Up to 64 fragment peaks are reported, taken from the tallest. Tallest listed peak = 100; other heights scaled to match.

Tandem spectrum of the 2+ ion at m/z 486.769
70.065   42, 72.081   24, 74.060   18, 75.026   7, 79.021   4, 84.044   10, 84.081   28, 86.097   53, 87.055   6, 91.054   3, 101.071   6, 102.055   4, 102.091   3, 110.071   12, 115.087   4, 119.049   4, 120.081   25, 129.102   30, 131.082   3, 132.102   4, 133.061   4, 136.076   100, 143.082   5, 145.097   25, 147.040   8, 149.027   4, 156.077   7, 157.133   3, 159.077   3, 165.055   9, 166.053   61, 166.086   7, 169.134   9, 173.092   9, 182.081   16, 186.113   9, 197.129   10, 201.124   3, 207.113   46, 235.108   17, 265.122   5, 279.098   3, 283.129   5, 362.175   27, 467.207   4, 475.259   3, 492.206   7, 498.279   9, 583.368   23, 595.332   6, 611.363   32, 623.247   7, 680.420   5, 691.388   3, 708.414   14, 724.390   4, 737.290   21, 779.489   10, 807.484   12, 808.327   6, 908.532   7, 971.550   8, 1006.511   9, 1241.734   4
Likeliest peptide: AARAQLPVM[+15.9949] (confident)
Matched intensity: 41%
Cleavages seen: 5 of 8
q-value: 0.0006
From protein: Nucleolar protein 6 (NOL6, Q9H6R4)
Location: 939-947
Protein's organism: Homo sapiens
Measured neutral mass: 971.523 Da
Stretches of unproven order: R3-Q5
Peaks accounted for: 166.053 [y1] | 86.097 [immonium L/I] | 70.065 [immonium P] | 611.363 [b6] | 362.175 [y3] | 72.081 [immonium V] | 583.368 [a6] | 708.414 [b7] | 807.484 [b8] | 779.489 [a8] | 84.044 [immonium Q-NH3] | 498.279 [b5] | 101.071 [immonium Q] | 143.082 [b2] | 680.420 [a7] | 265.122 [y2] | 102.055 [y1-CH4SO] | 115.087 [a2] | 475.259 [y4] | 691.388 [b7-NH3] | 201.124 [y2-CH4SO]

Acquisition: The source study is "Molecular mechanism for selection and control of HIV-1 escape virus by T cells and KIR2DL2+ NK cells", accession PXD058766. The study's record names Homo sapiens and Human immunodeficiency virus 1. Sample conditions: strain: CD4.221-C*12:02; material: B lymphoblastoid cells; treatment: HIV-1 NL4-3 PolV472A infection; genotype: virus Pol V472A mutant; time: 3 days post infection; extract: HLA class I peptides (W6/32 immunoprecipitation); fraction: even fraction pool. The peptides under study were measured in the absence of a protease digestion step. Spectra were acquired on Q Exactive HF.